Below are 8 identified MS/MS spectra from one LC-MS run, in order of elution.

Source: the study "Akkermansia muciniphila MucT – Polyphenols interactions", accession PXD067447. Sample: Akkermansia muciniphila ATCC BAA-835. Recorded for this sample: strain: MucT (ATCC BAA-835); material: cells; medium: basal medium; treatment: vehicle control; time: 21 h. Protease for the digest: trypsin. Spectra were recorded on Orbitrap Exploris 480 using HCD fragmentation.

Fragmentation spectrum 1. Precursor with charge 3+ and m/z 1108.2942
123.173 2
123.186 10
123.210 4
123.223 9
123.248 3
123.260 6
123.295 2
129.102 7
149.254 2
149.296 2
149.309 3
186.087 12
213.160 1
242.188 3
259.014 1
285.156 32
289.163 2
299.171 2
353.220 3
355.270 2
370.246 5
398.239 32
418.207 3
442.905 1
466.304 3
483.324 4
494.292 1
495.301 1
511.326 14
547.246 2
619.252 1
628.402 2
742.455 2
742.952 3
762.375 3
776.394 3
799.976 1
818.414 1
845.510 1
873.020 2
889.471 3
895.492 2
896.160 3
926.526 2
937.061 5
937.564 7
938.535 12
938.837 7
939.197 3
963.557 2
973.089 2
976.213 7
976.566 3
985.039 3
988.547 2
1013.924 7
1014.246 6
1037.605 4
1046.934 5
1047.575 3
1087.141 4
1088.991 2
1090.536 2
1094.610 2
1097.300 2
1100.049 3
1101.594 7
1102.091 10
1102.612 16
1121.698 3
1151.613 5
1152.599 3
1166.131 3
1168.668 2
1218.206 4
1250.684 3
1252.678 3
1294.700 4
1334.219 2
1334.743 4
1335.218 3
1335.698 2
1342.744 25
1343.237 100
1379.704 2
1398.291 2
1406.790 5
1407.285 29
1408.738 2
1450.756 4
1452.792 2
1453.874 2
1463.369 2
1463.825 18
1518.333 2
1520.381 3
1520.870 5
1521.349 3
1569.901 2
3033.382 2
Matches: {"GQVIIKPGTVKPHKNFKAEVYVLTKEEGGR": "99%"}
What each peak is: b2 186.09, b3 285.16, y3 289.16, IIK internal 355.27, a4 370.25, b4 398.24, y4 418.21, b5-NH3 494.29, b5 511.33, y5 547.25, b14++ 742.46, b14++ iso1 742.95, y7 776.39, b16++ 873.02, y8 889.47, b17++ 937.06, b17++ iso1 937.56, b18-H2O++ 963.56, b10-NH3 976.57, y9 988.55, y19++ 1101.59, y19++ iso1 1102.09, precursor-NH3+++ 1102.61, b11 1121.70, y10 1151.61, y11 1250.68, y24-NH3++ 1334.22, y24++ 1342.74, y12 1379.70, y25-NH3++ 1398.29, y25++ 1406.79, y13 1450.76

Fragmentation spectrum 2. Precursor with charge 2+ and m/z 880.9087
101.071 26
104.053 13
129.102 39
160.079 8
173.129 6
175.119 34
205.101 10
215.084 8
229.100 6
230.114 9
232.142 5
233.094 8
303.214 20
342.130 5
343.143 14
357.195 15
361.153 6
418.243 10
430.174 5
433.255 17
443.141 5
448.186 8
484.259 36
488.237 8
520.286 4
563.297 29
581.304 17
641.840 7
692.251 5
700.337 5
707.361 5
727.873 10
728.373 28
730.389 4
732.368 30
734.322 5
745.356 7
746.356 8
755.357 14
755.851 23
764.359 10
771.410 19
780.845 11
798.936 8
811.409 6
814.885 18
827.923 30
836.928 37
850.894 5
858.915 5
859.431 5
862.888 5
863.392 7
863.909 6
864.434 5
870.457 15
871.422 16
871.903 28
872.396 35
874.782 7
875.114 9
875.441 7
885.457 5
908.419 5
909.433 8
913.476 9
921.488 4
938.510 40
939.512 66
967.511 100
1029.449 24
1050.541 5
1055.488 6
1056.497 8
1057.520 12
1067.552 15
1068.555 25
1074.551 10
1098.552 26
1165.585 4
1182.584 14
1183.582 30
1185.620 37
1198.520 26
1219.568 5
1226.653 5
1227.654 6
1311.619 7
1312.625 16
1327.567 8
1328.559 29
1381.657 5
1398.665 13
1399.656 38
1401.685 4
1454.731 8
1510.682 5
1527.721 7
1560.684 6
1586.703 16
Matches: {"IYRPSDTCFDEMKR": "90%"}
What each peak is: imm(M) 104.05, y1 175.12, y2 303.21, b3 433.26, y4 563.30, b6 732.37, y12-NH3++ 734.32, precursor-H2O++ 871.90, precursor-NH3++ 872.40, y8 1029.45, b10 1198.52, b11 1327.57, y11 1328.56, b13 1586.70
Probably mixed in: SLAERVQESGKPMKMPPLNAYHR, 3+, precursor 880.46. Ions: y7 870.46, b8 913.48, y8 967.51, y9 1098.55, b11 1185.62, y10 1226.65, y12 1454.73

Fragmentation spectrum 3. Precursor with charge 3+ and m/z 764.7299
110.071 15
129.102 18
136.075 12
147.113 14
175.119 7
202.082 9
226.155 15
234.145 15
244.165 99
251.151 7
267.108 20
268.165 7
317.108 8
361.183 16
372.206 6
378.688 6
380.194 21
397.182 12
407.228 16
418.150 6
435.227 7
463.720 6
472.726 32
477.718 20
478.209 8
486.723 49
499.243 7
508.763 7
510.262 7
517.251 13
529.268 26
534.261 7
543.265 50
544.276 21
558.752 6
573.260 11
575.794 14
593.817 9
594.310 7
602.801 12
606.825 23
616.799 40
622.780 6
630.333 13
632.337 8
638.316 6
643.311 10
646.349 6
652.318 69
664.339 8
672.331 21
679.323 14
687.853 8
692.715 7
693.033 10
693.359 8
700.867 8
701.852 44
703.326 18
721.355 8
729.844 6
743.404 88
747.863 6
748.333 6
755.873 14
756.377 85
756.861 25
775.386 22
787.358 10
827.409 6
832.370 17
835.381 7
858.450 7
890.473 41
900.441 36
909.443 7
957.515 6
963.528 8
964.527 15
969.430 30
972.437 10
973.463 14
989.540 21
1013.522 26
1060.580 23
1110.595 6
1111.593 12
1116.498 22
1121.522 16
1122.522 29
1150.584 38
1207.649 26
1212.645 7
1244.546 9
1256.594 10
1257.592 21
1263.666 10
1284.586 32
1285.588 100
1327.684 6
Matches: {"TDHRHTSHLFAVFPGNQISK": "99%"}
What each peak is: imm(H) 110.07, y1-H2O 129.10, y1 147.11, y2 234.15, y7++ 372.21, PGNQ internal 397.18, b8-H2O++ 477.72, b8-NH3++ 478.21, b8++ 486.72, b9-H2O++ 534.26, b9++ 543.27, b10++ 616.80, b11-H2O++ 643.31, y6 646.35, b11++ 652.32, b12++ 701.85, y7 743.40, b13++ 775.39, b7 835.38, y8 890.47, b16-H2O++ 900.44, b16++ 909.44, b8 972.44, y9 989.54, y10 1060.58, y11 1207.65
Probably mixed in: EHIHILDVPDGER, 2+, precursor 765.39. Ions: y1 175.12, b2 267.11, y3 361.18, b3 380.19, b4 517.25, y5 573.26, b5 630.33, y6 672.33, y7 787.36, b7 858.45, b8 957.52, y9 1013.52, y10 1150.58, y11 1263.67

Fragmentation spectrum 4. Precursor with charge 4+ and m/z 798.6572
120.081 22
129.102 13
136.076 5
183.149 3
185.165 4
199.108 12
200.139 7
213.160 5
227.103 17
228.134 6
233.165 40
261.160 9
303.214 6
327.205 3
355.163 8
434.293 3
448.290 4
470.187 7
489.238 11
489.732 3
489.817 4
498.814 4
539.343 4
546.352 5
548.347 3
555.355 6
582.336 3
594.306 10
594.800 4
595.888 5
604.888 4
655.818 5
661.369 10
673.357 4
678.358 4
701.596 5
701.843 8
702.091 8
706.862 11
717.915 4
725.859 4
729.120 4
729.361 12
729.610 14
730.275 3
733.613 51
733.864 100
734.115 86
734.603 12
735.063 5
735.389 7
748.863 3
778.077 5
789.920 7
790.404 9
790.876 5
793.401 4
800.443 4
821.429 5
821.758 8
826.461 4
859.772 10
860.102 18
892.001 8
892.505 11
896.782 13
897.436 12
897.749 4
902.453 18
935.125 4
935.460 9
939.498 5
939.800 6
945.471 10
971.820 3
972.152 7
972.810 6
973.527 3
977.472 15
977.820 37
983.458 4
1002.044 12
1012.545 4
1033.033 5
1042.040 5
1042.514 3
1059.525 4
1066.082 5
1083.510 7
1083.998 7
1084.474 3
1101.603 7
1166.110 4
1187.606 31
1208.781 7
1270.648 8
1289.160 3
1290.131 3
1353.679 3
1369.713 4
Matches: {"FIPEQDMEAQGYGKYLPLLHREGTDRK": "99%"}
What each peak is: imm(F) 120.08, y1-H2O 129.10, imm(Y) 136.08, a2 233.17, b2 261.16, y2 303.21, PEQ internal 355.16, PEQD internal 470.19, y11++ 661.37, y12++ 717.92, PEQDME internal 730.28, y25++++ 733.61, y25++++ iso1 733.86, y25++++ iso2 734.12, y21+++ 821.43, y21+++ iso1 821.76, y22+++ 859.77, y22+++ iso1 860.10, y15++ 892.00, y15++ iso1 892.51, y23+++ 902.45, y24+++ 945.47, y16++ 973.53, y25+++ 977.82, y17++ 1002.04, y18++ 1066.08, y19++ 1101.60, y20++ 1166.11, y22++ 1289.16
Probably mixed in: NLVDSEIMIGHLQK, 2+, precursor 798.92. Ions: b2 228.13, b3 327.21, y5 582.34, y7 826.46, y11 1270.65, y12 1369.71

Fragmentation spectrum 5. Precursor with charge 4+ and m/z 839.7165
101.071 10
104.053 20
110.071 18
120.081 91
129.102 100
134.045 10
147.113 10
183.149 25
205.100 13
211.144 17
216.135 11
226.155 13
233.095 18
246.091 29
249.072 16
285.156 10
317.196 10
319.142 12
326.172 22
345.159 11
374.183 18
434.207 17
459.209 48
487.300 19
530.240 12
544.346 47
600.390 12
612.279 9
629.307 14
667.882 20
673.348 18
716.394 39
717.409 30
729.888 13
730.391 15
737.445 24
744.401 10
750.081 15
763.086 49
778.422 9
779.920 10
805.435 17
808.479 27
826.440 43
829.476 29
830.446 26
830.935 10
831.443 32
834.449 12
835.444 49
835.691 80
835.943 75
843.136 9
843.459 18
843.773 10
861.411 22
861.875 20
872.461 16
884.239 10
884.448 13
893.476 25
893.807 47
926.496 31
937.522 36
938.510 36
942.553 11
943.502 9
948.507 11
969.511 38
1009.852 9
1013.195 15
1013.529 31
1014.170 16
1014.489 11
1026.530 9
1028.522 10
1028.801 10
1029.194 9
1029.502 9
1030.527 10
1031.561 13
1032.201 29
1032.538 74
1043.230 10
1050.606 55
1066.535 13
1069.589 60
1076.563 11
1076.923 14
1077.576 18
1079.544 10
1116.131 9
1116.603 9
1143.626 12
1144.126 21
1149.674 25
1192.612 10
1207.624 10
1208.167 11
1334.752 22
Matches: {"KTGNILVEVDPKYFRPAEVEQLLGDPTKAK": "90%"}
What each peak is: imm(Q) 101.07, imm(F) 120.08, y1-H2O 129.10, y1 147.11, GNI internal 285.16, y5 544.35, y7 716.39, y20+++ 763.09, b21+++ 805.44, y8 829.48, y22+++ 834.45, precursor-NH3++++ 835.44, precursor-NH3++++ iso1 835.69, precursor-NH3++++ iso2 835.94, b22+++ 843.14, b15-NH3++ 872.46, b9-NH3 937.52, y9 942.55, y18++ 1031.56, b10 1069.59, y29+++ 1076.56, b20++ 1143.63, y20++ 1144.13, y21-H2O++ 1192.61, b21++ 1207.62
Probably mixed in: MNVGQVLEAHLGIAAR, 2+, precursor 839.96. Ions: b2 246.09, b3 345.16, y5 487.30, b5 530.24, b6 629.31, y7 737.45, y8 808.48, y10 1050.61, y11 1149.67, y13 1334.75

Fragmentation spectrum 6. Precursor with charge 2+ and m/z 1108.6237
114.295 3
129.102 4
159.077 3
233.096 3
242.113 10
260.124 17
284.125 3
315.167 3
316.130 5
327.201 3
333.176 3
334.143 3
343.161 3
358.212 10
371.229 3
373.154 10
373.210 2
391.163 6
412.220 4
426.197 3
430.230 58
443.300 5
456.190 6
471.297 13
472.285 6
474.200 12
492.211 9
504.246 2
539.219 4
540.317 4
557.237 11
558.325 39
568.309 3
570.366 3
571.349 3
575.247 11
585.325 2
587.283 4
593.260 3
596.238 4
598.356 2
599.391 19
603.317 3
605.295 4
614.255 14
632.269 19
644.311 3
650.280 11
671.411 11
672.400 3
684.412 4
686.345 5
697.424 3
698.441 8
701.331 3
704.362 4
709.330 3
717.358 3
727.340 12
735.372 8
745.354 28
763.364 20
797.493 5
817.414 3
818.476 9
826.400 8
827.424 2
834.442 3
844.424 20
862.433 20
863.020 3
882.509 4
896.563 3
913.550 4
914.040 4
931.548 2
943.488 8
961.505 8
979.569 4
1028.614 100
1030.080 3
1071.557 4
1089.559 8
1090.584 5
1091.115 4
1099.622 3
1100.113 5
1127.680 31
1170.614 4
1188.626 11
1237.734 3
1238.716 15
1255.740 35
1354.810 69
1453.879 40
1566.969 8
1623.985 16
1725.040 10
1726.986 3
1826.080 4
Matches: {"SATMTTGLVVQVPLFIKPGEK": "99%"}
What each peak is: y1-H2O 129.10, b2 159.08, TM internal 233.10, b3-H2O 242.11, b3 260.12, PGE internal 284.13, y3-H2O 315.17, TMT-H2O internal 316.13, VVQ internal 327.20, y3 333.18, TMT internal 334.14, PLF internal 358.21, TGLV internal 371.23, b4-H2O 373.15, TTGL internal 373.21, b4 391.16, y4-H2O 412.22, y4 430.23, PLFI internal 471.30, b5-H2O 474.20, b5 492.21, y5-H2O 540.32, y5 558.33, b6-H2O 575.25, b6 593.26, PLFIK internal 599.39, b7-H2O 632.27, b7 650.28, y6 671.41, a8 735.37, b8-H2O 745.35, b8 763.36, y7 818.48, a9 834.44, b9-H2O 844.42, b9 862.43, y16++ 863.02, y17++ 913.55, b10-H2O 943.49, b10 961.51, y9 1028.61, b11-H2O 1071.56, b11 1089.56, precursor-H2O++ 1099.62, precursor-NH3++ 1100.11, y10 1127.68, b12-H2O 1170.61, b12 1188.63, y11-H2O 1237.73, y11-NH3 1238.72, y11 1255.74, y12 1354.81, y13 1453.88, y14 1566.97, y15 1623.99, y16 1725.04, y17 1826.08

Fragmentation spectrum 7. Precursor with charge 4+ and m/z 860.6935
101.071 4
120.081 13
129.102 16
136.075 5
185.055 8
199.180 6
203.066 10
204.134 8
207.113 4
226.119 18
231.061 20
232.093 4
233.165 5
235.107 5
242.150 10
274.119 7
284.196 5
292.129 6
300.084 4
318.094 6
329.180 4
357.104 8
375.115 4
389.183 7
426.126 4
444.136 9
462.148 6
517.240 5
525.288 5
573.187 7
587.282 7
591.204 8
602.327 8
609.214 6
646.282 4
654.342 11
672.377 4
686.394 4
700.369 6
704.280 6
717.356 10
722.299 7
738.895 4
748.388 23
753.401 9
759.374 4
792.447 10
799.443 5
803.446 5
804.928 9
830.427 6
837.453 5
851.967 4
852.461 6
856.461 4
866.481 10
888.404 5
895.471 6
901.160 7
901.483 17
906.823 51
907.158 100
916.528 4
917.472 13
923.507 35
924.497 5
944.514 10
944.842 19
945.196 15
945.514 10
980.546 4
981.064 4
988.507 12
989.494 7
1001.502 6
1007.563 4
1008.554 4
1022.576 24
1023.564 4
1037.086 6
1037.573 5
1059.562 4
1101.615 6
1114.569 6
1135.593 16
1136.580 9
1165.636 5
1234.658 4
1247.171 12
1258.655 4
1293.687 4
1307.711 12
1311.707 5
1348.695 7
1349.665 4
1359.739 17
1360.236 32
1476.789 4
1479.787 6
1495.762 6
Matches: {"DDSGSFLPQYQELEIIKKNVFASIDQNGVGK": "99%"}
What each peak is: imm(Q) 101.07, imm(F) 120.08, y1-H2O 129.10, imm(Y) 136.08, a2 203.07, y2 204.13, b2 231.06, SGS internal 232.09, GSF-H2O internal 274.12, GSF internal 292.13, b3-H2O 300.08, b3 318.09, b4-H2O 357.10, b4 375.12, PQY internal 389.18, b5-H2O 444.14, b5 462.15, PQYQ internal 517.24, b6-H2O 591.20, y6 602.33, b6 609.21, PQYQE internal 646.28, b7-H2O 704.28, y7 717.36, b7 722.30, y14++ 738.90, y8 830.43, y24+++ 906.82, y24+++ iso1 907.16, y9 917.47, y25+++ 944.51, y25+++ iso1 944.84, y18++ 980.55, y10 988.51, b26+++ 989.49, y19++ 1037.09, y20++ 1101.62, y21++ 1165.64, y12 1234.66, y22++ 1247.17, y13 1348.70, y24++ 1359.74, y24++ iso1 1360.24, y14 1476.79

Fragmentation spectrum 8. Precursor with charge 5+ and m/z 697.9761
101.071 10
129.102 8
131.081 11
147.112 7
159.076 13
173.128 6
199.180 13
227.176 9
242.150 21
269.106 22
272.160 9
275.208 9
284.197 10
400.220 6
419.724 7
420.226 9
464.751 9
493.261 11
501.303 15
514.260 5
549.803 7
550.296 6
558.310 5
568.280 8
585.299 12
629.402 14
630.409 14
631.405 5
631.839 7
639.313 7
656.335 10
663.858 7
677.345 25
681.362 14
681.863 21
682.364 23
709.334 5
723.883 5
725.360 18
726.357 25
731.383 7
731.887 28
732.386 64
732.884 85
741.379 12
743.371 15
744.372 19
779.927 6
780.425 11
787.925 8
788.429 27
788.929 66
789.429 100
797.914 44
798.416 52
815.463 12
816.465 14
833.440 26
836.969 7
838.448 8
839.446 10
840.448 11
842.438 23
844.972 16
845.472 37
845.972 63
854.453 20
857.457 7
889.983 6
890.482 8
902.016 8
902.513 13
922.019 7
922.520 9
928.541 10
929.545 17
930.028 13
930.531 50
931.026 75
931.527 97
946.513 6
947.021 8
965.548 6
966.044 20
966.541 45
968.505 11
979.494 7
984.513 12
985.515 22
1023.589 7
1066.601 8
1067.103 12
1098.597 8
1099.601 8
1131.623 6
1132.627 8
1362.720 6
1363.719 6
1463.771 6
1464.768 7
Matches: {"MHPAVEQIRQYLQLIALQFVQHPEQAELR": "90%"}
What each peak is: imm(Q) 101.07, b2 269.11, y3-NH3 400.22, b11++ 677.35, b12-NH3++ 725.36, y12++ 741.38, b13++ 797.91, b13++ iso1 798.42, y14++ 833.44, y7 842.44, b14++ 854.45, y15++ 889.98, y15++ iso1 890.48, b16++ 946.51, b16++ iso1 947.02, y8 979.49, b19-H2O++ 1131.62, b23-NH3++ 1362.72
Probably mixed in: SALQNAASIAGLLLTTECVIADKPEKK, 4+, precursor 696.89. Ions: y1 147.11, b2 159.08, b3 272.16, y2 275.21, y4 501.30, b5 514.26, b6 585.30, y5 629.40, b7 656.34, b8 743.37, y7 815.46, b11 984.51